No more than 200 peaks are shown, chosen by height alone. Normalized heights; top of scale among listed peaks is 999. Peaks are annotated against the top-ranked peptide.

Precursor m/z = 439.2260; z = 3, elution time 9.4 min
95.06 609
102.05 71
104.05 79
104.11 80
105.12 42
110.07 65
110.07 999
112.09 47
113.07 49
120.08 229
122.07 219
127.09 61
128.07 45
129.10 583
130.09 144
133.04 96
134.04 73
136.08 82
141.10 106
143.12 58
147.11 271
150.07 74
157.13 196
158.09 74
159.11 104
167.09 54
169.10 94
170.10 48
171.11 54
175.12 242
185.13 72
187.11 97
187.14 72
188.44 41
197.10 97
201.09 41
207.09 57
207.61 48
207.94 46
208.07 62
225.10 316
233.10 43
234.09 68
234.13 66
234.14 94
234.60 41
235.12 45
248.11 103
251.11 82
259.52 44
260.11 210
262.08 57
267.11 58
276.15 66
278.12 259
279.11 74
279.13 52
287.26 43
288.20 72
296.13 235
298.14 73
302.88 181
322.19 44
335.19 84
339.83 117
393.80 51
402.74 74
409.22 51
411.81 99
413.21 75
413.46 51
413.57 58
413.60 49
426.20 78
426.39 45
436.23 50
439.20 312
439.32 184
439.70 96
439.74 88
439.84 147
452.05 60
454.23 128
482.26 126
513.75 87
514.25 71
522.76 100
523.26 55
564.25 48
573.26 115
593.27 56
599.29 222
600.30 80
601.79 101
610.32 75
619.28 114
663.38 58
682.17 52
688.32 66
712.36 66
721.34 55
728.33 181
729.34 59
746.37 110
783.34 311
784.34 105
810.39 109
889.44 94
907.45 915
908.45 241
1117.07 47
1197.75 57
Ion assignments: y1 +K (147.11), y2 +S (234.14), y3 +T (335.19), y4 +F (482.26), y5 +Q (610.32), y7 +AE (810.39), y8 +P (907.45), y8^2+ (454.23), y9^2+ +H (522.76), y11^2+ +AS (601.79), b2 +IA (185.13), b4 +SH (409.22), y1-H2O (129.10), y1-NH3 (130.09), y8-H2O (889.44), y9-H2O^2+ (513.75), a2 (157.13), int(ASH-H2O) (278.12), int(ASH) (296.13), int(PAE) (298.14), int(PAEQ) (426.20), int(PAEQF) (573.26), immonium E (102.05), immonium H (110.07), immonium F (120.08), int(ASH-H2O) isotope (279.13), y9-H2O^2+ isotope (514.25), y9^2+ isotope (523.26), y8 isotope (908.45)
Putative peptide: IASHPAEQFTSK, probability 0.99
Chemical formula: C58H90N16O19
Matched intensity: 42%
Bond coverage: 10 of 11
Species: Mus musculus
Observed mass: 1314.656 Da
Stretches of unproven order: A6-E7

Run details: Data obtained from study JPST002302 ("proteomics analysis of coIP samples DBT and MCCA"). Species: Mus musculus. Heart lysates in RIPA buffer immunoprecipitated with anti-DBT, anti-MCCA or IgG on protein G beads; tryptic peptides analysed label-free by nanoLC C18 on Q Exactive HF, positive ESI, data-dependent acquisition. Sample conditions: treatment: anti-MCCA antibody pull-down. Protease used: trypsin. Method used for fragmentation: HCD.